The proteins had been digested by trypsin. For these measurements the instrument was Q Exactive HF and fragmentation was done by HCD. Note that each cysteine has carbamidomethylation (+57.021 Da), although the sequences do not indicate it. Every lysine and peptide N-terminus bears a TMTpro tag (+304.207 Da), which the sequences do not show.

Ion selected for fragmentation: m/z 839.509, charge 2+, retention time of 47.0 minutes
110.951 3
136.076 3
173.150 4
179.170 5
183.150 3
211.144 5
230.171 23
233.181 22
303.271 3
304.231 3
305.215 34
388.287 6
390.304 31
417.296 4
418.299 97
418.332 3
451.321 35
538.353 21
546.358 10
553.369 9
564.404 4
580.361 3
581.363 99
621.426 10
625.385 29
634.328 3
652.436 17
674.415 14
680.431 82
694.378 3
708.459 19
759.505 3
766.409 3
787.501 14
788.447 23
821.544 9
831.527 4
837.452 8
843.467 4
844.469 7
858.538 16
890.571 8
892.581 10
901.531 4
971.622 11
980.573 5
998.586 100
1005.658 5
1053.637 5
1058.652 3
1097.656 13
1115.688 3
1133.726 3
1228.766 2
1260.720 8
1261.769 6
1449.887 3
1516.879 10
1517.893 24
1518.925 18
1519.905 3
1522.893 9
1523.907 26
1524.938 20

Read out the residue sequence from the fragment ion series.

The precursor ion at m/z 839.509 carries charge 2+, so its neutral mass is 1677.003 Da.

y ions in order from the C-terminus, measured from water plus a proton (19.018):
y1 451.321: +432.303 = K(+304.21)
y2 538.353: +87.032 = S
y3 625.385: +87.032 = S
y4 788.447: +163.062 = Y
y5 901.531: +113.084 = L/I
y6 998.586: +97.055 = P
y7 1097.656: +99.070 = V
y8 1260.720: +163.064 = Y
MH+ exceeds the last y ion by 417.29, corresponding to L/I with the terminal +304.21

b ladder, read from the N-terminal end, beginning with a proton (1.007):
b1 418.299: +417.292 = L/I with the terminal +304.21
b2 581.363: +163.064 = Y
b3 680.431: +99.068 = V
b5 890.571: +210.140 = a gap consistent with L/I + P
b6 1053.637: +163.066 = Y
How far from the last b ion to MH+ minus water? 606.36 = an open gap

Peptide match LYVPLYSSK; calc. mass 1677.000 Da. Telling L from I takes more than these masses.

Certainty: very strong
Fragment assignments:
998.59 y6
581.36 b2
418.30 b1
680.43 b3
451.32 y1
305.22 intact tag
390.30 a1
625.39 y3
788.45 y4
538.35 y2
652.44 a3
1097.66 y7
553.37 a2
1260.72 y8
890.57 b5
1053.64 b6
211.14 int. PL
980.57 y6-18
901.53 y5
183.15 int. PL-28
136.08 imm. Y
Looks chimeric with: IQQLAISGLK, charge 2, m/z 840.04; its peaks: b2 546.36, y2 564.40, y3 621.43, b3 674.42, y4 708.46, b4 787.50, y5 821.54, b5 858.54, y6 892.58, b6 971.62, y7 1005.66, b7 1058.65, y8 1133.73, b9 1228.77